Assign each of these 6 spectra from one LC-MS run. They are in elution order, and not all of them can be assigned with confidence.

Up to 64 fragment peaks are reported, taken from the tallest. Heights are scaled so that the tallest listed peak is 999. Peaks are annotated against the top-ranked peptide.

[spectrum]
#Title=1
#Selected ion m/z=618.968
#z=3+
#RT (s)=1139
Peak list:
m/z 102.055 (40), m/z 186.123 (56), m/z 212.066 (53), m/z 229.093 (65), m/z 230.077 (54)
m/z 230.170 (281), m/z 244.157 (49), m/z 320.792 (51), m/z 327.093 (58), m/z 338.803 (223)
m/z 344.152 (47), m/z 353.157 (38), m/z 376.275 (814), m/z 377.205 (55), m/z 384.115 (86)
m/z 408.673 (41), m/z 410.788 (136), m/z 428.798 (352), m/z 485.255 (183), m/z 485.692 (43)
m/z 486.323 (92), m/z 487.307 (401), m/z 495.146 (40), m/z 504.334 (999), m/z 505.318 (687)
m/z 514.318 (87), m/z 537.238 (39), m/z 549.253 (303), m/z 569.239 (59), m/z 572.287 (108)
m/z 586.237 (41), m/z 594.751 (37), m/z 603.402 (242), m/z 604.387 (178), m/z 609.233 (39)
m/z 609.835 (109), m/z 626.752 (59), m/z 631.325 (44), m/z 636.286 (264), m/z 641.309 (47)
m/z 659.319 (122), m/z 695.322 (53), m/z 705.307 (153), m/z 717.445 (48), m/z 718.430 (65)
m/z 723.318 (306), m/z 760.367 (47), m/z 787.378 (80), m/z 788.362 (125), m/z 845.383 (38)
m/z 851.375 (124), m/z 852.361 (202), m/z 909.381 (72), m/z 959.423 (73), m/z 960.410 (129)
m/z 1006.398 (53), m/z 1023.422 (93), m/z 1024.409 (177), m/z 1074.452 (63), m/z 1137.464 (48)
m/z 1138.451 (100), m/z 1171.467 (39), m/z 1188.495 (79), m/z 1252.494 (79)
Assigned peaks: 376.275 = y1; 504.334 = y2; 603.402 = y3; 717.445 = y4; 377.205 = b1; 549.253 = b3; 636.286 = b4; 723.318 = b5; 852.361 = b6; 909.381 = b7; 1024.409 = b8; 1138.451 = b9; 1252.494 = b10; 486.323 = y2-18; 487.307 = y2-17; 244.157 = y2-17(2+); 485.255 = b3-64; 572.287 = b4-64; 659.319 = b5-64; 705.307 = b5-18; 788.362 = b6-64; 845.383 = b7-64; 960.410 = b8-64; 1006.398 = b8-18; 1074.452 = b9-64; 1188.495 = b10-64; 695.322 = a5; 229.093 = internal NN; 230.077 = internal DN; 230.170 = intact tag
Sequence: [TMT6plex]-M[Oxidation]GDSSQ[Deamidated]GDNNVQK[TMT6plex] (90%)
Cleavages seen: 11 of 12; Precursor neutral mass: 1853.882 Da

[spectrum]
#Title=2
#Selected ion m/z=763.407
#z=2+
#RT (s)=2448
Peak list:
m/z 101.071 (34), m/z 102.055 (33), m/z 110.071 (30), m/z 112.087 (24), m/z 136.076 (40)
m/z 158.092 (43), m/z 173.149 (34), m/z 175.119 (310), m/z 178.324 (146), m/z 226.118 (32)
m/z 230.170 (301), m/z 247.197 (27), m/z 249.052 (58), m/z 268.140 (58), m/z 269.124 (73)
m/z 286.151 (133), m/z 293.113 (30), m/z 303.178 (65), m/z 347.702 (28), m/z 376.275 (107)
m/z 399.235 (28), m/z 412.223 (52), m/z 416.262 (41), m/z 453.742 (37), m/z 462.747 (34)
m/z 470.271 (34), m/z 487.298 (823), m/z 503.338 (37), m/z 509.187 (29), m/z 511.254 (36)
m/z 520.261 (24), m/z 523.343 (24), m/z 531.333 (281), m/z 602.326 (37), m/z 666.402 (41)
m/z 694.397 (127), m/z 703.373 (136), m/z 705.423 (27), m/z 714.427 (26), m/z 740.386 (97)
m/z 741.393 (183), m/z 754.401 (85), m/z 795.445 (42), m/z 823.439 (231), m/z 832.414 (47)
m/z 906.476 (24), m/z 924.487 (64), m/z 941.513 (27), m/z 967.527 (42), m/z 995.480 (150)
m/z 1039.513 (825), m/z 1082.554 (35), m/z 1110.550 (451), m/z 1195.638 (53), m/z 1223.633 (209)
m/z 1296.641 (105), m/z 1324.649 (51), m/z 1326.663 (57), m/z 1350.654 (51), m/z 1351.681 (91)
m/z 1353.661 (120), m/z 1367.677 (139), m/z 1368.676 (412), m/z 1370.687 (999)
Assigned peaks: 175.119 = y1; 303.178 = y2; 416.262 = y3; 487.298 = y4; 602.326 = y5; 703.373 = y6; 832.414 = y7; 995.480 = y8; 531.333 = b2; 694.397 = b3; 823.439 = b4; 924.487 = b5; 462.747 = b5(2+); 1039.513 = b6; 520.261 = b6(2+); 1110.550 = b7; 1223.633 = b8; 1351.681 = b9; 158.092 = y1-17; 286.151 = y2-17; 399.235 = y3-17; 470.271 = y4-17; 906.476 = b5-18; 453.742 = b5-18(2+); 511.254 = b6-18(2+); 503.338 = a2; 666.402 = a3; 795.445 = a4; 1082.554 = a7; 1195.638 = a8; 754.401 = prec-18(2+); 293.113 = internal YE; 509.187 = internal YETD; 101.071 = imm Q; 102.055 = imm E; 112.087 = imm R-17; 136.076 = imm Y; 230.170 = intact tag
Sequence: [TMT6plex]-TK[Lactyl]YETDAIQR (75%)
Precursor neutral mass: 1524.799 Da

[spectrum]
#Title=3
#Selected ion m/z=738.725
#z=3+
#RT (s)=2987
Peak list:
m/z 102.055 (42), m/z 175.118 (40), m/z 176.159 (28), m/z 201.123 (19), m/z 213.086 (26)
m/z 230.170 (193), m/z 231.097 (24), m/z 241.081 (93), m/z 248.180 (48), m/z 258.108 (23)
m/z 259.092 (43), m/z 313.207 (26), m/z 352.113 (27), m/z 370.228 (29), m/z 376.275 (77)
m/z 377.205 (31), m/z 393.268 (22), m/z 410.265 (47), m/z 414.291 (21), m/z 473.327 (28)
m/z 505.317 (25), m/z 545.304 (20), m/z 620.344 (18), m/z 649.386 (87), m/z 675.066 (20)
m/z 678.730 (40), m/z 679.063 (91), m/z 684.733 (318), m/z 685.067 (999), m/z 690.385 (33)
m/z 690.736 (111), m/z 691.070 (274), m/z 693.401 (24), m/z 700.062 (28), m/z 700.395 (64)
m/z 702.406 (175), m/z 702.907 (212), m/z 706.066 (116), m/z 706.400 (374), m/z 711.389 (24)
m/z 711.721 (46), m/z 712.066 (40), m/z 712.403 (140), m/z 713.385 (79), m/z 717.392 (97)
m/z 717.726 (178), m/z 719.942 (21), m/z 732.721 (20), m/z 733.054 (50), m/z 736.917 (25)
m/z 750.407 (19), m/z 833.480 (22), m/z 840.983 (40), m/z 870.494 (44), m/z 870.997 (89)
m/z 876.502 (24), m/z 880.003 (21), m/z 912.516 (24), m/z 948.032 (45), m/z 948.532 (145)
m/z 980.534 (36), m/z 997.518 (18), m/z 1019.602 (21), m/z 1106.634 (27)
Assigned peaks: 175.118 = y1; 410.265 = y5(2+); 1019.602 = y7; 1106.634 = y8; 702.406 = y11(2+); 377.205 = b1; 545.304 = y8-17(2+); 693.401 = y11-18(2+); 736.917 = y12-98(2+); 870.494 = y15-98(2+); 370.228 = b2-64; 713.385 = b5-98; 706.066 = prec-98(3+); 717.392 = prec-64(3+); 732.721 = prec-18(3+); 733.054 = prec-17(3+); 102.055 = imm E; 230.170 = intact tag; 702.907 = y11(2+) 13C; 717.726 = prec-64(3+) 13C; 870.997 = y15-98(2+) 13C
Sequence: [TMT6plex]-M[Oxidation]GPLS[Phospho]PSLSAESSLK[TMT6plex]R (85%)
Cleavages seen: 6 of 15; Precursor neutral mass: 2213.153 Da; Termini: one end was not made by the enzyme

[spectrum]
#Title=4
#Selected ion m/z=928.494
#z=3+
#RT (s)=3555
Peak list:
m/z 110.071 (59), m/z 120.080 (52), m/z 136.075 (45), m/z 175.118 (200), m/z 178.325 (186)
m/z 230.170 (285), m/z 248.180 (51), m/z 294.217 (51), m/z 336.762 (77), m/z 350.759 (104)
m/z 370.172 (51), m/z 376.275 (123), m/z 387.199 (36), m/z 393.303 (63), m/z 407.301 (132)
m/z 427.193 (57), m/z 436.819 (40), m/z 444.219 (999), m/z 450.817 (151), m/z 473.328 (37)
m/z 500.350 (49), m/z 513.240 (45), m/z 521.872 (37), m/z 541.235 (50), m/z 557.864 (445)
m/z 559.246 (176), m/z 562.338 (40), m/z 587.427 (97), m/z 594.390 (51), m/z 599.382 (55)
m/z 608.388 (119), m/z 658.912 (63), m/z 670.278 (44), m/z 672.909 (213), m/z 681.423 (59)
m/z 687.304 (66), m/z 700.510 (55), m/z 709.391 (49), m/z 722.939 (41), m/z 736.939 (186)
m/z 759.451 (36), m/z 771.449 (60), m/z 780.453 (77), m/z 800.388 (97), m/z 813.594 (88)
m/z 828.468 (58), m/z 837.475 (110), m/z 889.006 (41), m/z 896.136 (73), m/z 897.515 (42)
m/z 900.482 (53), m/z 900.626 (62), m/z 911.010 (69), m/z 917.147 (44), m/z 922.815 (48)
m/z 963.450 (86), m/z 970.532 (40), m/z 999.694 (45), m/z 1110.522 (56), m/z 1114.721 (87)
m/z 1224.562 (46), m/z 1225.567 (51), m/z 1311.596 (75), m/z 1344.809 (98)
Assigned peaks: 175.118 = y1; 387.199 = y3; 444.219 = y4; 559.246 = y5; 687.304 = y6; 800.388 = y7; 963.450 = y8; 1110.522 = y9; 1224.562 = y10; 1311.596 = y11; 587.427 = b1; 294.217 = b1(2+); 700.510 = b2; 350.759 = b2(2+); 813.594 = b3; 407.301 = b3(2+); 900.626 = b4; 450.817 = b4(2+); 999.694 = b5; 500.350 = b5(2+); 1114.721 = b6; 557.864 = b6(2+); 608.388 = b7(2+); 1344.809 = b8; 672.909 = b8(2+); 736.939 = b9(2+); 780.453 = b10(2+); 837.475 = b11(2+); 911.010 = b12(2+); 370.172 = y3-17; 427.193 = y4-17; 541.235 = y5-18; 670.278 = y6-17; 599.382 = b7-18(2+); 771.449 = b10-18(2+); 828.468 = b11-18(2+); 922.815 = prec-17(3+); 120.080 = imm F; 136.075 = imm Y; 230.170 = intact tag; 1225.567 = y10 13C
Sequence: [TMT6plex]-K[TMT6plex]LISVDTEQSNFYLQN[Deamidated]GPDR (99%)
Cleavages seen: 18 of 19; Precursor neutral mass: 2782.460 Da

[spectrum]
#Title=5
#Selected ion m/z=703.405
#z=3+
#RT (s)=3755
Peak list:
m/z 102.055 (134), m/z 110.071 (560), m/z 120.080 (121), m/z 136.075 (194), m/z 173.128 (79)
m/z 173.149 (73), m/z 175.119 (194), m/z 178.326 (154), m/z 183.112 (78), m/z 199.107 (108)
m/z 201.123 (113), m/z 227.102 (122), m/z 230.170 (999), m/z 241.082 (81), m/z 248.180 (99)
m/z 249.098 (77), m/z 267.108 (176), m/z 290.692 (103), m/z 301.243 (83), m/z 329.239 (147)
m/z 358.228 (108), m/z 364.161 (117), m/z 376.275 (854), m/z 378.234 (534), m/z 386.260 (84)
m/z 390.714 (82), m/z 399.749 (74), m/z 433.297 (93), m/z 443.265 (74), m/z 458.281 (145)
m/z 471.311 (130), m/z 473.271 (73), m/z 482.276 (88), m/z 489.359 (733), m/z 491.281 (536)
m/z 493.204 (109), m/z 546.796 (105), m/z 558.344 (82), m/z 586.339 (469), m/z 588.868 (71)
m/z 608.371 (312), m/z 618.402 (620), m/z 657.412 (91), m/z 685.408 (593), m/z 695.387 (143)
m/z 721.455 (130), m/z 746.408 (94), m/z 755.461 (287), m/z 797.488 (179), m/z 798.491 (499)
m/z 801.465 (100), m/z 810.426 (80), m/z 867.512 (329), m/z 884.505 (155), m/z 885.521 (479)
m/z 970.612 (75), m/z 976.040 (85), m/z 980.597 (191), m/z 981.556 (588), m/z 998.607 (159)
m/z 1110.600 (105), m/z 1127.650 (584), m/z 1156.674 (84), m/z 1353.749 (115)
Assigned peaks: 376.275 = y1; 489.359 = y2; 618.402 = y3; 755.461 = y4; 378.234 = y4(2+); 884.505 = y5; 981.556 = y6; 491.281 = y6(2+); 1110.600 = y7; 329.239 = b1; 458.281 = b2; 586.339 = b3; 685.408 = b4; 798.491 = b5; 885.521 = b6; 998.607 = b7; 1127.650 = b8; 1353.749 = b10; 810.426 = b12(2+); 482.276 = y6-18(2+); 546.796 = y7-18(2+); 867.512 = b6-18; 980.597 = b7-18; 301.243 = a1; 558.344 = a3; 657.412 = a4; 970.612 = a7; 173.128 = internal LS-28; 183.112 = internal LS-18; 199.107 = internal EP-28; 201.123 = internal LS; 227.102 = internal EP; 267.108 = internal Q[Deamidated]H; 364.161 = internal PQ[Deamidated]H; 493.204 = internal EPQ[Deamidated]H; 102.055 = imm E; 110.071 = imm H; 230.170 = intact tag
Sequence: [TMT6plex]-VEQVLSLEPQ[Deamidated]HELK[TMT6plex] (99%)
Cleavages seen: 13 of 13; Precursor neutral mass: 2107.193 Da

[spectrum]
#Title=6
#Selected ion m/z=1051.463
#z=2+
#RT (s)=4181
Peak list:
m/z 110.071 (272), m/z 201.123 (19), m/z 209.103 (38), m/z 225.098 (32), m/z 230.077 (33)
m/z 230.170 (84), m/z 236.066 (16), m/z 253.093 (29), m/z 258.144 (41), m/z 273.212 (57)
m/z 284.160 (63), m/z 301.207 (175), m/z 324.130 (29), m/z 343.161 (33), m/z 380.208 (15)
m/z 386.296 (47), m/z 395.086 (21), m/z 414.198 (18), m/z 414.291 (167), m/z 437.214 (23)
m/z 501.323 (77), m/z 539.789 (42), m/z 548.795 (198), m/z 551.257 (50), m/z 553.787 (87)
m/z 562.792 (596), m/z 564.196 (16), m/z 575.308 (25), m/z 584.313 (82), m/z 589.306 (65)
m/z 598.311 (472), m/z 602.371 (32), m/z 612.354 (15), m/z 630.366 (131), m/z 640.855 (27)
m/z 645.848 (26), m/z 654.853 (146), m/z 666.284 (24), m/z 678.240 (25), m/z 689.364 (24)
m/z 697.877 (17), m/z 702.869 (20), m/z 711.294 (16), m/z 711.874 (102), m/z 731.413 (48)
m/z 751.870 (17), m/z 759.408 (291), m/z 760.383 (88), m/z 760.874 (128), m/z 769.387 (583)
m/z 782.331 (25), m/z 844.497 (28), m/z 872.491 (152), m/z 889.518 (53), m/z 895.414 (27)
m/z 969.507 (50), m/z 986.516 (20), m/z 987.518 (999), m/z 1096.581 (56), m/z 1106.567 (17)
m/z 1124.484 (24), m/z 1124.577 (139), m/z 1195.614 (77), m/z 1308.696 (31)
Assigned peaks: 301.207 = b1; 414.291 = b2; 501.323 = b3; 630.366 = b4; 759.408 = b5; 872.491 = b6; 987.518 = b7; 1124.577 = b8; 562.792 = b8(2+); 1195.614 = b9; 598.311 = b9(2+); 1308.696 = b10; 654.853 = b10(2+); 711.874 = b11(2+); 769.387 = b12(2+); 612.354 = b4-18; 969.507 = b7-18; 1106.567 = b8-18; 553.787 = b8-18(2+); 589.306 = b9-18(2+); 645.848 = b10-18(2+); 702.869 = b11-18(2+); 760.383 = b12-18(2+); 760.874 = b12-17(2+); 273.212 = a1; 386.296 = a2; 602.371 = a4; 731.413 = a5; 844.497 = a6; 1096.581 = a8; 201.123 = internal IS; 209.103 = internal HA; 225.098 = internal DH-28; 230.077 = internal ND; 253.093 = internal DH; 324.130 = internal DHA; 343.161 = internal LND; 414.198 = internal ALND; 437.214 = internal LDHA; 110.071 = imm H; 230.170 = intact tag
Sequence: [TMT6plex]-AISEELDHALNDM[Oxidation]TS[Phospho]M (75%); else [TMT6plex]-AISEELDHALNDM[Oxidation]T[Phospho]SM (25%)
Precursor neutral mass: 2100.911 Da

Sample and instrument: Derived from Mus musculus. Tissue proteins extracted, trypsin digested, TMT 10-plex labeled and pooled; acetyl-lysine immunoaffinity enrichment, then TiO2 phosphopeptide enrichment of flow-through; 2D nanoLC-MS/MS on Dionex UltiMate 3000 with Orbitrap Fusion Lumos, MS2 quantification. Recorded for this sample: strain: C57BL/6J; material: quadriceps muscle; extract: TiO2 phosphopeptide enrichment (acetyl-lysine flow-through); sex: female; mixed groups: young, aged, aged + Corylin, pooled reference. The peptides result from digestion with trypsin. Measured on Orbitrap Fusion Lumos.